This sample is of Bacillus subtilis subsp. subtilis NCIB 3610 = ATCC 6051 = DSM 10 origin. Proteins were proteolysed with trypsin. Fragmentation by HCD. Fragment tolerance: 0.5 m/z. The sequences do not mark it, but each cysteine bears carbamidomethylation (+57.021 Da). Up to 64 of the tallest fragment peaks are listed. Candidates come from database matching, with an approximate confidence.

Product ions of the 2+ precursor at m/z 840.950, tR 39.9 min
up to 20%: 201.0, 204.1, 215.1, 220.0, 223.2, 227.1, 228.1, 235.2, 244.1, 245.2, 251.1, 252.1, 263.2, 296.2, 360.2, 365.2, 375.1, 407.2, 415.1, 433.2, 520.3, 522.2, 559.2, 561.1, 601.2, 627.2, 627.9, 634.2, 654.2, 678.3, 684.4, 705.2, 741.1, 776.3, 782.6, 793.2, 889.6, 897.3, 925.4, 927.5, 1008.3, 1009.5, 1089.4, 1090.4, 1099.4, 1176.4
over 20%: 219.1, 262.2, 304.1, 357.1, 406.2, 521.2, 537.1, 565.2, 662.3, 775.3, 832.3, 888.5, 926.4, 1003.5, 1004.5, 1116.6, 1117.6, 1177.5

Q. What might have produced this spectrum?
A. VTLNHIDILTQEER (99%)

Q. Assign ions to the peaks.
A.
304.1: y2
433.2: y3
662.3: y5
888.5: y7
1003.5: y8
1116.6: y9
684.4: y11²⁺
201.0: b2
565.2: b5
678.3: b6
415.1: y3-H2O
296.2: b3-H2O
832.3: parent-H2O²⁺
889.6: y7 iso1
1004.5: y8 iso1
1117.6: y9 iso1

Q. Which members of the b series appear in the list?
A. b2, b5 and b6.

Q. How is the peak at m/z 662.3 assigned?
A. m/z: 662.3 | Ion: y5 | Description: the last 5 residues (TQEER), charge 1+

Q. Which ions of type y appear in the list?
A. y2, y3, y5, y7, y8, y9 and y11.

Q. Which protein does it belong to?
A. Plipastatin synthase subunit D (ppsD, P94459), residues 2502 to 2515.